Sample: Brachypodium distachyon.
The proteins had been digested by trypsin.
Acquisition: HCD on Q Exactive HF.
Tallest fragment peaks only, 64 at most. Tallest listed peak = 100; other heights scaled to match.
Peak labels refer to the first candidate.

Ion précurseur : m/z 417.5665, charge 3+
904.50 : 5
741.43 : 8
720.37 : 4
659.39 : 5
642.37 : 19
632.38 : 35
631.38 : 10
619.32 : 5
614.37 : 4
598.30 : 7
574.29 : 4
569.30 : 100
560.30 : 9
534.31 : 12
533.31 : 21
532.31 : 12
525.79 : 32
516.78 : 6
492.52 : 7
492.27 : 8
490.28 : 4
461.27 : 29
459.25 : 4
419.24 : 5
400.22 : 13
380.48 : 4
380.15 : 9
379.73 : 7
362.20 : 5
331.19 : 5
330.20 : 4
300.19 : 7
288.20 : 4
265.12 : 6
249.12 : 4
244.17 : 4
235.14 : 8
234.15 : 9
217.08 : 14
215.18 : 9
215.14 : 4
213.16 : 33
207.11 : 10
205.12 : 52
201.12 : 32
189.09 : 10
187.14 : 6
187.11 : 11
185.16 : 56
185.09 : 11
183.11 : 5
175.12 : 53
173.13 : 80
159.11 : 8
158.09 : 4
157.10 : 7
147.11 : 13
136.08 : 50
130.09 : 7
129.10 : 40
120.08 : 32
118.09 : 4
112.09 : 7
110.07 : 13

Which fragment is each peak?
112.09 is Imm-R-NH3 | 136.08 is Imm-Y | 158.09 is y1-NH3 | 159.11 is internal-VS-CO | 173.13 is a2 | 175.12 is y1 | 183.11 is b2-H2O | 187.11 is internal-VS | 189.09 is internal-SE-CO | 201.12 is b2 | 217.08 is internal-SE | 330.20 is y5++ | 379.73 is y6++ | 380.15 is internal-SEY | 461.27 is y7++ | 516.78 is y8-H2O++ | 525.79 is y8++ | 560.30 is y9-H2O++ | 569.30 is y9++ | 642.37 is y5-NH3 | 659.39 is y5 | 741.43 is y6-NH3 | 904.50 is y7-NH3

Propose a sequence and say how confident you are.
ISEYVSQLRR (prob. 99%)
Apparently also in the isolation window: SLVGLGGTK, charge 2, m/z 416.25; its peaks: 147.11 is y1 | 300.19 is b3 | 362.20 is y4 | 532.31 is y6 | 631.38 is y7